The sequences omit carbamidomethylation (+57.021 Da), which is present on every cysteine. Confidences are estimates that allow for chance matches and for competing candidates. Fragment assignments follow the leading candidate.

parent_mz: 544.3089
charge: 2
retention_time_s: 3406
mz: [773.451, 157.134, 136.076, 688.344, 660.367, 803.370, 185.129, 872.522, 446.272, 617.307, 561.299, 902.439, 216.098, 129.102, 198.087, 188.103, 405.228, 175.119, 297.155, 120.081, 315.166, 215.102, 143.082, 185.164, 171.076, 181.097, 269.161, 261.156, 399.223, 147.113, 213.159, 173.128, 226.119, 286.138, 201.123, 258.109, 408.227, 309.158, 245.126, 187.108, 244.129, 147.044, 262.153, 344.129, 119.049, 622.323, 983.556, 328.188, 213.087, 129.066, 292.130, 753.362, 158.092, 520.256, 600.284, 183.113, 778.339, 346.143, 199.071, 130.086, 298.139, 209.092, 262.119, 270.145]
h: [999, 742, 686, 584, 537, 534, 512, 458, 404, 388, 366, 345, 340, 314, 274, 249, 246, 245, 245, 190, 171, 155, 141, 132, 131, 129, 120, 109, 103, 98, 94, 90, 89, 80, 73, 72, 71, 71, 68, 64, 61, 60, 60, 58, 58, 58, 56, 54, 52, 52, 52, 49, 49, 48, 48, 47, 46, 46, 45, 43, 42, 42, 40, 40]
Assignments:
y1-NH3: 158.092
y1: 175.119
a2: 188.103
b2-H2O: 198.087
b2-NH3: 199.071
b2: 216.098
y2-NH3: 245.126
y2: 262.153
int VDA: 286.138
b3-H2O: 297.155
b3-NH3: 298.139
b3: 315.166
int LVD: 328.188
int LVDA: 399.223
y4: 446.272
y5: 561.299
y6: 660.367
y7: 773.451
y8: 872.522
Sequence: NTVLVDAISR, high
PTMs: none | Chemical formula: C46H82N14O16 | Calculated monoisotopic mass: 1086.6033 Da | Precursor error: -0.1 ppm | Bonds covered: 7 of 9 | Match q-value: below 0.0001 | Precursor neutral mass: 1086.603 Da

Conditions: Biological source: Solanum lycopersicum. Enzyme used for proteolysis: trypsin. The measurements were made on Q Exactive.